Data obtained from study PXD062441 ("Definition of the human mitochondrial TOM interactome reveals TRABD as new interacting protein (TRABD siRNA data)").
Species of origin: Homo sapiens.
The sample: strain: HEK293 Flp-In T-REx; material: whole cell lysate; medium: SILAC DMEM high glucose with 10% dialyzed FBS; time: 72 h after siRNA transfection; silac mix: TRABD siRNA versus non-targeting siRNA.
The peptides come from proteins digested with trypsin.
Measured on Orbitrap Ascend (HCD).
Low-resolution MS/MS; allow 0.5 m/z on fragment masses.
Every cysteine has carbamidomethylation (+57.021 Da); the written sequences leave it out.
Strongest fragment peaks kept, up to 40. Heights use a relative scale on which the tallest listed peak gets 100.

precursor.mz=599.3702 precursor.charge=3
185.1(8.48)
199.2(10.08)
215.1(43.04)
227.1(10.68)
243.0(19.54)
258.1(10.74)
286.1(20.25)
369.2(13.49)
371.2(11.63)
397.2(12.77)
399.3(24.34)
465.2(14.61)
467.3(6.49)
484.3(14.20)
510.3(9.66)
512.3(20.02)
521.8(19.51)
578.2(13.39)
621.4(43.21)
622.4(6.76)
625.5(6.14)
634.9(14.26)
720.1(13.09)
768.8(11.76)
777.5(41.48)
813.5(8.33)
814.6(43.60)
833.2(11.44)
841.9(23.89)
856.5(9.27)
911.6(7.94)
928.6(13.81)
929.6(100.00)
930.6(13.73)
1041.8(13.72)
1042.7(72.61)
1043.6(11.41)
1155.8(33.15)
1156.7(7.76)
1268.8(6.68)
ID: LR[Label:13C(6)15N(4)]QIIQR[Label:13C(6)15N(4)]GGILITER[Label:13C(6)15N(4)] (confidence 0.95)
Monoisotopic mass: 1795.0934 Da
Backbone bonds with an ion: 6 of 14
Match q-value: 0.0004
From protein: DNA mismatch repair protein Msh2 (MSH2, P43246)
Taxon: Homo sapiens
Observed mass: 1795.089 Da
Order not shown by the fragments: R2-R7, I12-E14
Assigned peaks: {"185.1": "y_1", "841.9": "y_14++", "928.6": "b_7", "465.2": "b_7++", "1042.7": "b_9", "521.8": "b_9++", "1155.8": "b_10", "578.2": "b_10++", "1268.8": "b_11", "634.9": "b_11++", "510.3": "y_4-H2O", "833.2": "y_14-H2O++", "911.6": "b_7-NH3", "484.3": "b_8-H2O++", "397.2": "y_3-H2O or y_7-H2O++", "1043.6": "b_9 isotope", "1156.7": "b_10 isotope"}